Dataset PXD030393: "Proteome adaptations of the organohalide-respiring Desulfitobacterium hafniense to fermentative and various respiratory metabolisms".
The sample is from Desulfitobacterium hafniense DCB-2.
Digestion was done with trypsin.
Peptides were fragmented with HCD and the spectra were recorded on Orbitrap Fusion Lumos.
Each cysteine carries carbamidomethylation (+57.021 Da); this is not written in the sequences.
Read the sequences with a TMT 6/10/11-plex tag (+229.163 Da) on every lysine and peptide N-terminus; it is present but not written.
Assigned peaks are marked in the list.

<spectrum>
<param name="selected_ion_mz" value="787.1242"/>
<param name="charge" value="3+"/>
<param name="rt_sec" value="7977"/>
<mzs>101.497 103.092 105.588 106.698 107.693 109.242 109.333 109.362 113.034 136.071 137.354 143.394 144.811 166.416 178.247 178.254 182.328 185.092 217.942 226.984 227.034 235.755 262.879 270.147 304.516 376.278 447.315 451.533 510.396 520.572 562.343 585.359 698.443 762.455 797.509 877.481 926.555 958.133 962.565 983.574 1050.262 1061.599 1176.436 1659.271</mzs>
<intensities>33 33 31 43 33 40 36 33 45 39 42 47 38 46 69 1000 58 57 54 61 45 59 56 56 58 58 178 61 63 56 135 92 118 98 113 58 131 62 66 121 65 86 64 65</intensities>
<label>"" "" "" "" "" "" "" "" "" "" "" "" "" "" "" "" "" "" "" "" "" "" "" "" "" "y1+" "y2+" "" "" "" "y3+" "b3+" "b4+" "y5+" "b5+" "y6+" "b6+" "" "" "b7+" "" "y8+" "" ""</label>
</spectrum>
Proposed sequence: INQLVEGLTTALDSLDAK
Match confidence: 0.99
Mods: only the fixed ones | Formula: C98[13C]8H181N23[15N]2O34 | Theoretical neutral mass: 2358.3412 Da | Precursor error: +4.1 ppm | Explained intensity: 31% | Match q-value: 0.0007 | Protein match: Cobalamin B12-binding domain protein (Dhaf_0195, B8FZI0) | Protein's organism: Desulfitobacterium hafniense | Neutral mass: 2358.351 Da | Residues whose order the peaks leave open: I1-Q3, L8-T10, A11-L12, S14-L15